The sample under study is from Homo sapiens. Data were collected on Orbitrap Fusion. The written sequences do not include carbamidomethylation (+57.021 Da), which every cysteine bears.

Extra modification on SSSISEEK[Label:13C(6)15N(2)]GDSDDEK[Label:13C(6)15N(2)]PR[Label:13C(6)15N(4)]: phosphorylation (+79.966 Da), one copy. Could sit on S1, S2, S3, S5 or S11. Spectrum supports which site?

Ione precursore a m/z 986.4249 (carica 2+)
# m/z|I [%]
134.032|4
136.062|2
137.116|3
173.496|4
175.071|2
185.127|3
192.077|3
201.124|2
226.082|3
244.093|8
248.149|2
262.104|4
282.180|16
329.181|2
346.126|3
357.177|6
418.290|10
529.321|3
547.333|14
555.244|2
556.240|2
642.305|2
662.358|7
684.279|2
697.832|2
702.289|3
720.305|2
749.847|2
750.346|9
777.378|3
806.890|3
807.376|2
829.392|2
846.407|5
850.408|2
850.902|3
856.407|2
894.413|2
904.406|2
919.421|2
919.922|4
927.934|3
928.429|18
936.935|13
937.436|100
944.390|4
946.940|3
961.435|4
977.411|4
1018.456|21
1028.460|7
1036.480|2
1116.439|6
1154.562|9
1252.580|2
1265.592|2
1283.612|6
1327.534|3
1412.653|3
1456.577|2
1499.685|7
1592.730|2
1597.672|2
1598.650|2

Modified at S11: SSSISEEK[Label:13C(6)15N(2)]GDS[Phospho]DDEK[Label:13C(6)15N(2)]PR[Label:13C(6)15N(4)]. What is seen for y(7) at 944.390, b(10) at 1028.460 and y(9) at 1116.439 fits S11 and does not fit S5. It is S11, and not S3, that fits b(3) at 262.104, b(10) at 1028.460 and y(9) at 1116.439. What is seen for b(3) at 262.104, b(10) at 1028.460 and y(9) at 1116.439 fits S11 and does not fit S2.

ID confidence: high
Ion assignments: 175.071 is b(2), 185.127 is y(1), 201.124 is int SI, 244.093 is b(3)-H2O, 262.104 is b(3), 282.180 is y(2), 346.126 is int SEE, 357.177 is b(4)-H2O, 418.290 is y(3), 529.321 is y(4)-H2O, 547.333 is y(4), 642.305 is y(11)-H3PO4^2, 662.358 is y(5), 702.289 is b(7)-H2O, 720.305 is b(7), 750.346 is y(13)-H3PO4^2, 777.378 is y(6), 806.890 is y(14)-H3PO4^2, 846.407 is y(7)-H3PO4, 850.408 is y(15)-H3PO4^2, 850.902 is y(15)-H3PO4^2 iso1, 856.407 is b(8), 937.436 is p-H3PO4^2, 944.390 is y(7), 961.435 is y(8)-H3PO4, 977.411 is p-H2O^2, 1018.456 is y(9)-H3PO4, 1028.460 is b(10), 1116.439 is y(9), 1154.562 is y(10)-H3PO4, 1283.612 is y(11)-H3PO4, 1327.534 is b(13)-H3PO4, 1412.653 is y(12)-H3PO4, 1456.577 is b(14)-H3PO4, 1499.685 is y(13)-H3PO4, 1597.672 is y(13), 1598.650 is y(13) iso1